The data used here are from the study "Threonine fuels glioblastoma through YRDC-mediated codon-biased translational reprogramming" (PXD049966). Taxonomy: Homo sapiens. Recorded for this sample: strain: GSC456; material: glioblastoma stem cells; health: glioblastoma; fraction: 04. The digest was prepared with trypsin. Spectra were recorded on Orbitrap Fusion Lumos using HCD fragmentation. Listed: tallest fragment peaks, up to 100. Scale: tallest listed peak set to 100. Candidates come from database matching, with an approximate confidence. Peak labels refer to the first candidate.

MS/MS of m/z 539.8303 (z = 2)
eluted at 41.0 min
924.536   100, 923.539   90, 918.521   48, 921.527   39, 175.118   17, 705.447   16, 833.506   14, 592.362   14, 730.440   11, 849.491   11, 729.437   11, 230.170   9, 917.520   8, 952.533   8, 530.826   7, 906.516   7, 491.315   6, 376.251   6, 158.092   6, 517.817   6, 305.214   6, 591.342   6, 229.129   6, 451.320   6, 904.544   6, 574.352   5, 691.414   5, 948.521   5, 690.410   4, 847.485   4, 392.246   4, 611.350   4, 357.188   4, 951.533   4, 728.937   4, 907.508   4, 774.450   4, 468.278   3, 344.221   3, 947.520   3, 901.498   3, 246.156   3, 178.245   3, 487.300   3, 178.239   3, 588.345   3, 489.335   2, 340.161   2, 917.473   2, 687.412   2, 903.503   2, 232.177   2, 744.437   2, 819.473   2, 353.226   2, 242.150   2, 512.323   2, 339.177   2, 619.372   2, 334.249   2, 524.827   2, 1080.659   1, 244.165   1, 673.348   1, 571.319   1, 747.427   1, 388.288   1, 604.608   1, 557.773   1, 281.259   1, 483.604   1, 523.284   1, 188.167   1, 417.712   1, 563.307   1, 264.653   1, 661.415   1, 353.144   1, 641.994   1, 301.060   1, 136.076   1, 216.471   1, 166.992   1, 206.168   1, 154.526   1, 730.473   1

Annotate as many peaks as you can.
{"y1+": 175.118, "y2+": 246.156, "y4+": 487.300, "y5+": 588.345, "y6+": 687.412, "b1+": 392.246, "b2+": 491.315, "b3+": 592.362, "b4+": 705.447, "b5+": 833.506, "b6+": 904.544, "y1-NH3+": 158.092, "y2-NH3+": 229.129, "y3-NH3+": 357.188, "y5-NH3+": 571.319, "b3-H2O+": 574.352, "precursor-H2O++": 530.826, "intact tag": 305.214}

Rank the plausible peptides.
  [+304.2071]-SVTIQAR | 99%

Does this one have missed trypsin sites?
No missed cleavages.

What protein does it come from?
Coiled-coil domain-containing protein 6 (CCDC6, Q16204), residues 98 to 104.